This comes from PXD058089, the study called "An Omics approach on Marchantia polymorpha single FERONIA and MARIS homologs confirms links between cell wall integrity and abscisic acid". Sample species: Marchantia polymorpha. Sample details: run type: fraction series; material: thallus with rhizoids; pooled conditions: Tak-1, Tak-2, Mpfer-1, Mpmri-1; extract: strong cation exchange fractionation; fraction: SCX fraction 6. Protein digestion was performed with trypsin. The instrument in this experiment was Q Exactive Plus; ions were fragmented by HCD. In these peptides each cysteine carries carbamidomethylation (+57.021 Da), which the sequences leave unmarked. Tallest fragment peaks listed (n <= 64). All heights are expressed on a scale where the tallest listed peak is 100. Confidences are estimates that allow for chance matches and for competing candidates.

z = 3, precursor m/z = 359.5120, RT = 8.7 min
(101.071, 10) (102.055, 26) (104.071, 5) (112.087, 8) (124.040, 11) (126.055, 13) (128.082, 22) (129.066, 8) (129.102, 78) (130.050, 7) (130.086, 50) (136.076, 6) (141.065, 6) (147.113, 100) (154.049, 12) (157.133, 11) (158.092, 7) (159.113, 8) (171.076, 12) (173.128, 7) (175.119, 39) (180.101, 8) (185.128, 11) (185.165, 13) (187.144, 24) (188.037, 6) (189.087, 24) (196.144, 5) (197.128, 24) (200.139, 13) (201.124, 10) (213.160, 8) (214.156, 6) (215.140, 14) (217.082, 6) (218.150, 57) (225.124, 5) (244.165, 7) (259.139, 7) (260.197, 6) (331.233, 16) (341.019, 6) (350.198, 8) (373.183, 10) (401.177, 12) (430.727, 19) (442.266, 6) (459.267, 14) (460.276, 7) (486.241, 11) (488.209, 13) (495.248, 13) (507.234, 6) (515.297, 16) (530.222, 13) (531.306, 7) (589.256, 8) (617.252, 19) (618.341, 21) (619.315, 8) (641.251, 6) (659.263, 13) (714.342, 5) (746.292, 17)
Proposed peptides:
1) SERDEEIAK (prob. 99%)
Modified residues: none; Theoretical neutral mass: 1075.5146 Da; Mass error: -0.4 ppm; Matched intensity: 55%; Bond coverage: 8 of 8; Source protein: MATH domain-containing protein (AXG93_4510s1050, A0A176WFE5); Taxon: Marchantia polymorpha; Observed mass: 1075.514 Da; Order taken from the database: none
Peak identities: 102.055 imm E, 112.087 imm R-17, 129.102 y1-18, 130.086 y1-17, 147.113 y1, 189.087 a2, 200.139 y2-18, 201.124 y2-17, 217.082 b2, 218.150 y2, 331.233 y3, 373.183 b3, 401.177 int ERD, 430.727 y7^2, 442.266 y4-18, 460.276 y4, 486.241 y8-18^2, 488.209 b4, 495.248 y8^2, 530.222 int ERDE, 589.256 a5, 617.252 b5, 746.292 b6